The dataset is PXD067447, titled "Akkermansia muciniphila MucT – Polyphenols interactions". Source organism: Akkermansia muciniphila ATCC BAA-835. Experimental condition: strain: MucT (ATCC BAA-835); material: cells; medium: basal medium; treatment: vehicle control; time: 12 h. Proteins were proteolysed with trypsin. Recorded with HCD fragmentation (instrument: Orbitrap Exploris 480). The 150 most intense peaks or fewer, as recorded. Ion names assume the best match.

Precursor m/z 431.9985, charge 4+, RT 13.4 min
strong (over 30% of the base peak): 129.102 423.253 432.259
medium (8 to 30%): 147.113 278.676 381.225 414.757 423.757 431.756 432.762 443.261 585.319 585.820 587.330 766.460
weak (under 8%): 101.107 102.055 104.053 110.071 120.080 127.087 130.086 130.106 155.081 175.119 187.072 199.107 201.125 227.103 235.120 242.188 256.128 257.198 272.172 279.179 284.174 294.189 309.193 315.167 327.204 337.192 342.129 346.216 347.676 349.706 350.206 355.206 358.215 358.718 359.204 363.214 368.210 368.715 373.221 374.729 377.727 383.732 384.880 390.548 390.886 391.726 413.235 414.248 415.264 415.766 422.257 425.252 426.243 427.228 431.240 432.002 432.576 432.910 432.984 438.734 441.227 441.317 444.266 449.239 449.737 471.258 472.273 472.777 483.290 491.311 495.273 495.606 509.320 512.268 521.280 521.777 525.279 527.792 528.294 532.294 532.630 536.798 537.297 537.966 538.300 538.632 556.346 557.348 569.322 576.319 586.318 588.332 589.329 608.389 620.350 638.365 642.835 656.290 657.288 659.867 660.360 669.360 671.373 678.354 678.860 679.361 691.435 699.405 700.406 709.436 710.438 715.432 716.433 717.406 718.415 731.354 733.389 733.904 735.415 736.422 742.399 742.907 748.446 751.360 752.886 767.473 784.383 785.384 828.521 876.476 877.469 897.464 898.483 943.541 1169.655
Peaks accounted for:
- 147.113: y(1) +K
- 587.330: y(5)
- 715.432: y(6) +K
- 358.215: y(6)^2+
- 828.521: y(7) +I
- 414.757: y(7)^2+
- 943.541: y(8) +D
- 472.273: y(8)^2+
- 536.798: y(9)^2+ +E
- 1169.655: y(10) +P
- 585.319: y(10)^2+
- 390.548: y(10)^3+
- 642.835: y(11)^2+ +D
- 678.354: y(12)^2+ +A
- 742.399: y(13)^2+ +K
- 495.273: y(13)^3+
- 537.966: y(14)^3+ +K
- 242.188: b(2) +IK
- 441.317: b(4) +KA
- 556.346: b(5) +D
- 278.676: b(5)^2+
- 327.204: b(6)^2+ +P
- 391.726: b(7)^2+ +E
- 897.464: b(8) +D
- 449.239: b(8)^2+
- 129.102: y(1)-18
- 130.086: y(1)-17
- 349.706: y(6)-17^2+
- 527.792: y(9)-18^2+
- 576.319: y(10)-18^2+
- 669.360: y(12)-18^2+
- 733.389: y(13)-18^2+
- 315.167: int. KAD
- 342.129: int. DPE
- 441.227: int. GVHF
- 443.261: int. KKAD
- 101.107: imm K
- 102.055: imm E
- 110.071: imm H
- 120.080: imm F
- 130.106: y(1)-18 isotope
- 279.179: b(5)^2+ isotope
- 358.718: y(6)^2+ isotope
- 390.886: y(10)^3+ isotope
- 444.266: int. KKAD isotope
- 449.737: b(8)^2+ isotope
- 472.777: y(8)^2+ isotope
- 495.606: y(13)^3+ isotope
- 528.294: y(9)-18^2+ isotope
- 537.297: y(9)^2+ isotope
- 538.300: y(14)^3+ isotope
- 538.632: y(14)^3+ 2nd isotope
- 557.348: b(5) isotope
- 585.820: y(10)^2+ isotope
- 586.318: y(10)^2+ 2nd isotope
- 588.332: y(5) isotope
- 678.860: y(12)^2+ isotope
- 679.361: y(12)^2+ 2nd isotope
- 716.433: y(6) isotope
- 742.907: y(13)^2+ isotope
Ranked matches: {"IKKADPEDIKGVHFK": 0.99}
Calculated monoisotopic mass: 1723.9621 Da; Mass error: +1.6 ppm; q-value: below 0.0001; Protein match: Glycosyl hydrolase family 98 putative carbohydrate-binding module domain-containing protein (Amuc_0026, B2UL84); Protein positions: 184-198; Protein's organism: Akkermansia muciniphila; Neutral mass: 1723.965 Da